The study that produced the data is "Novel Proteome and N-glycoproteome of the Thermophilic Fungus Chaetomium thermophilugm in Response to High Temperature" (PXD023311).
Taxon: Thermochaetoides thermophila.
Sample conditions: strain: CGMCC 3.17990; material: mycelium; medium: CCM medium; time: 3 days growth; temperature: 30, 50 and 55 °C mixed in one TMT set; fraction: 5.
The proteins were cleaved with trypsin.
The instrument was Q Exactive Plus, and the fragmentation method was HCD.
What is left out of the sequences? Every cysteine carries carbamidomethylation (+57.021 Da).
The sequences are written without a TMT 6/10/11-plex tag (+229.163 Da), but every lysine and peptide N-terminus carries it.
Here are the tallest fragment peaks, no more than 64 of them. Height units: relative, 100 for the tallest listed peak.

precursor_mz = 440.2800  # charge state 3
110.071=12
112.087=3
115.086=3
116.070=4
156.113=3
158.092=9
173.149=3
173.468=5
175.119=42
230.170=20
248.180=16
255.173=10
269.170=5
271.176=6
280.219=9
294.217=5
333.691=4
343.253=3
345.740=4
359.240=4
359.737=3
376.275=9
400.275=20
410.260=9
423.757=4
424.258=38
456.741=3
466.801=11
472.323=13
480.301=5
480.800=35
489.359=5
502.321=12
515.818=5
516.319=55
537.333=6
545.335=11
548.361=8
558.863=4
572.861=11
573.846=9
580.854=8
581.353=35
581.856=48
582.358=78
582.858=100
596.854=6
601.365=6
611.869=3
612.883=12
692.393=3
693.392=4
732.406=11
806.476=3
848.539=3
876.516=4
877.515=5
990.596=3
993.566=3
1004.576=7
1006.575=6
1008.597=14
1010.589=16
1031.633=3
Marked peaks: b5^2+ = 516.32 | y1 = 175.12 | b3^2+ = 424.26 | b4^2+ = 480.80 | cleaved tag = 230.17 | y4 = 472.32 | b6^2+ = 572.86 | y6 = 732.41 | y1-NH3 = 158.09 | y2-NH3 = 271.18 | y5 = 601.37 | b1^2+ = 294.22 | y3 = 359.24 | immonium R-NH3 = 112.09 | b2^2+ = 359.74 | b5 = 1031.63
Peptide call: KMELALR
Estimated confidence: 99%
Other contenders: nothing close
Calculated mass: 1317.8208 Da
Matched intensity: 32%
Cleavages seen: 6 of 6
Taxon: Chaetomium thermophilum
Stretches of unproven order: none